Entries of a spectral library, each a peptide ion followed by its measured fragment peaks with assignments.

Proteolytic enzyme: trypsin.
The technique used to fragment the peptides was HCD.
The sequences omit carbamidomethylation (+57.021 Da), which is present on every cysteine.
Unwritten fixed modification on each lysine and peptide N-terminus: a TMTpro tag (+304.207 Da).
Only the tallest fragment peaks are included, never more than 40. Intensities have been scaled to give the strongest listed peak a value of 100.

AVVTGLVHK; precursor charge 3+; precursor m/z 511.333
110.072 83 H immonium
156.077 8
230.171 15
237.135 7 VH internal
255.145 7
272.172 7
294.693 80 y2²⁺
305.215 25 intact tag
329.217 22
344.228 8 y3²⁺
357.728 14
376.252 43 b1
388.288 19
447.326 6 a2
451.320 96 y1
475.321 72 b2
546.394 6 a3
574.389 44 b3
588.380 81 y2
617.394 8
675.437 19 b4
686.441 12
686.942 16
687.447 28 y3
714.448 16 b5-H2O
716.464 6
732.458 100 b5
817.550 20 a6
845.543 47 b6
857.554 7 y5
916.625 6
944.612 15 b7
958.602 8 y6
1044.687 6
1210.741 6
1212.742 13
1214.743 6
1218.763 13
1220.769 17
1222.779 17
How sure: 0.99

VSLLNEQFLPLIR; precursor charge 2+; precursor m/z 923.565
120.081 10 F immonium
175.119 41 y1
183.149 7 LP-CO internal
211.144 15 LP internal
230.170 22
271.177 10 y2-NH3
305.215 23 intact tag
312.186 7
376.288 32 a1
404.283 58 b1
480.788 7
481.313 23 y4-NH3
491.315 26 b2
498.340 36 y4
576.404 7 a3
604.400 25 b3
611.424 10 y5
618.351 7
717.484 27 b4
758.493 9 y6
831.527 14 b5
886.551 31 y7
915.049 9 parent-NH3²⁺
960.569 17 b6
1015.595 11 y8
1088.630 14 b7
1129.636 28 y9
1235.697 14 b8
1242.720 23 y10
1348.779 12 b9
1355.809 13 y11
1442.838 61 y12
1541.911 10
1616.952 16
1667.956 7
1671.969 13
1684.979 31
1685.978 79
1688.988 100
1717.986 7
How sure: 0.99

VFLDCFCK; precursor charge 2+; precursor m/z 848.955
110.072 43
120.081 22 F immonium
136.076 29
155.082 17
175.119 21
183.149 9
227.559 12
230.171 74
232.177 13
233.180 26
272.172 12
305.215 78 intact tag
321.210 10
323.226 39
376.289 53 a1
388.289 24
404.283 100 b1
419.239 26
451.321 74 y1
551.353 45 b2
564.403 10
611.350 33 y2
664.437 21 b3
704.373 25
758.414 32 y3
779.463 59 b4
803.439 16
918.451 40 y4
939.495 22 b5
1033.479 23 y5
1058.563 12 a6
1086.557 11 b6
1146.563 11 y6
1218.586 9
1293.627 34 y7
1392.691 13
1535.757 18
1536.769 38
1539.786 43
1541.788 43
How sure: 0.99

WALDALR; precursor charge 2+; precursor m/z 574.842
110.072 100
112.087 9 R-NH3 immonium
116.071 7
120.081 18
136.076 20
157.134 11
158.093 15 y1-NH3
159.092 8 W immonium
175.119 84 y1
185.129 10
230.171 20
233.180 8
271.176 9 y2-NH3
300.156 11 ALD internal
305.215 32 intact tag
321.210 7
323.225 73
359.240 90 y3
388.288 9
405.274 6
440.810 8
451.320 14
454.807 9
463.300 9 a1
474.268 7 y4
491.295 17 b1
513.311 8
555.855 7
562.332 19 b2
569.852 9
658.390 14 y6
675.414 8 b3
790.441 37 b4
861.477 19 b5
975.529 8
987.537 20
988.539 44
991.549 43
992.553 48
993.558 51
How sure: 0.99

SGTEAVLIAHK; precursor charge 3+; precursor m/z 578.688
110.072 35 H immonium
183.149 7
209.104 8 AH internal
230.170 14
294.693 38 y2²⁺
305.215 16 intact tag
323.225 23
330.212 16 y3²⁺
331.178 13
340.183 7
375.702 24
381.258 8
388.288 14
425.236 14
451.320 83 y1
545.337 7
550.316 9 b3
552.368 12
588.379 54 y2
659.416 48 y3
679.359 52 b4
706.452 17
722.400 6 a5
750.396 100 b5
762.505 10
772.500 20 y4
778.489 7
780.497 8
786.997 9
787.497 17
789.504 20
821.469 8 a6
849.464 81 b6
885.585 11 y5
962.548 37 b7
1075.631 6 b8
1255.779 7
1413.845 7
1421.873 8
1423.878 6
How sure: 0.99

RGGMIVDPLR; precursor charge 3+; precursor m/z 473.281
104.053 5 M immonium
110.072 41
112.087 5 R-NH3 immonium
115.087 4
116.071 5
120.081 17
156.077 7
158.093 8 y1-NH3
175.119 57 y1
183.149 11 PL-CO internal
211.144 7 PL internal
230.170 10
233.181 4
271.177 6 y2-NH3
271.672 5
285.670 5
305.214 5 intact tag
339.706 4
367.245 5 y3-H2O
368.229 12 y3-NH3
385.256 100 y3
396.248 7
410.246 7 b5²⁺
433.273 20
451.320 4
459.780 5 b6²⁺
481.301 4
517.293 34 b7²⁺
542.338 4
558.332 11 b3-NH3
570.333 7
599.352 4 y5
609.402 7
630.855 4
631.356 5
689.373 11 b4-NH3
802.459 4 b5-NH3
873.443 9
876.454 14
957.520 3 y9
How sure: 0.99